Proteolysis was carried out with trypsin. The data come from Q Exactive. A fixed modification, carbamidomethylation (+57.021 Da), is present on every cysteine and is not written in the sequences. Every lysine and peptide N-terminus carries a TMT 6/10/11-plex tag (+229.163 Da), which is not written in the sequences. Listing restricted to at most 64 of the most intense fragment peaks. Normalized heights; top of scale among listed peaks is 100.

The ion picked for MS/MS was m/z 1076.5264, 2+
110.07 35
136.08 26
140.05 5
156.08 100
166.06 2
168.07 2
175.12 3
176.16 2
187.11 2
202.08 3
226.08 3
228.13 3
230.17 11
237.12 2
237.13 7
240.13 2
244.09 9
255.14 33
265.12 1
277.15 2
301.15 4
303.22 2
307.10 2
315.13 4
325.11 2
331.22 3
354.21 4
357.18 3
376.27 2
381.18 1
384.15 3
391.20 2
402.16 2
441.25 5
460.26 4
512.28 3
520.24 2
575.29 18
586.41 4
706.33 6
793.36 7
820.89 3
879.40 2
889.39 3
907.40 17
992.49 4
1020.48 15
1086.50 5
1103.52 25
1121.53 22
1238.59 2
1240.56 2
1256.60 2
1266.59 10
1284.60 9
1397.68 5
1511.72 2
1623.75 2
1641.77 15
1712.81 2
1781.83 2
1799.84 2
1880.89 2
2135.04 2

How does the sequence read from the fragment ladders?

The precursor sits at m/z 1076.5264 with charge 2+, so the neutral mass is 2151.038 Da.

The y ladder begins at 19.018 (water plus a proton) and is read from the C-terminus:
y1 156.08: +137.06 = H
y2 255.14: +99.06 = V
y3 354.21: +99.07 = V
y4 441.25: +87.04 = S
y5 512.28: +71.03 = A
The gap from the last y ion to the whole peptide (MH+) is 1639.77, which corresponds to an unassigned stretch

Starting from a proton (1.007), the b series reads from the N-terminus:
b1 331.22: +330.21 = T with the terminal +229.16
b2 460.26: +129.04 = E
b3 575.29: +115.03 = D
b4 706.33: +131.04 = M
b5 793.36: +87.03 = S
b6 907.40: +114.04 = N
b7 1020.48: +113.08 = L/I
b8 1121.53: +101.05 = T
b9 1284.60: +163.07 = Y
b10 1397.68: +113.08 = L/I
b11 1511.72: +114.04 = N

b 1511.72 plus y 512.28 differs from the neutral mass plus two protons by 129.05 = E

TEDMSNLTYLNEASVVH, calculated mass 2151.036 Da, is the peptide that was matched. The steps do not tell L from I, so the letters chosen there are not shown by the ladders.

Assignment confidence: firm, 99%
Interpreted peaks: 110.07 = imm. H, 136.08 = imm. Y, 156.08 = y1, 187.11 = internal-SV, 202.08 = internal-SN, 226.08 = internal-NE-H2O, 228.13 = internal-NL, 230.17 = cleaved tag, 237.12 = internal-TY-CO, 237.13 = y2-H2O, 244.09 = internal-NE, 255.14 = y2, 265.12 = internal-TY, 277.15 = internal-YL, 303.22 = a1, 315.13 = internal-NEA, 331.22 = b1, 354.21 = y3, 357.18 = internal-LNE, 391.20 = internal-YLN, 402.16 = internal-NEAS, 441.25 = y4, 460.26 = b2, 512.28 = y5, 520.24 = internal-YLNE, 575.29 = b3, 706.33 = b4, 793.36 = b5, 879.40 = a6, 889.39 = b6-H2O, 907.40 = b6, 992.49 = a7, 1020.48 = b7, 1103.52 = b8-H2O, 1121.53 = b8, 1256.60 = a9, 1266.59 = b9-H2O, 1284.60 = b9, 1397.68 = b10, 1511.72 = b11, 1623.75 = b12-NH3, 1880.89 = b15-NH3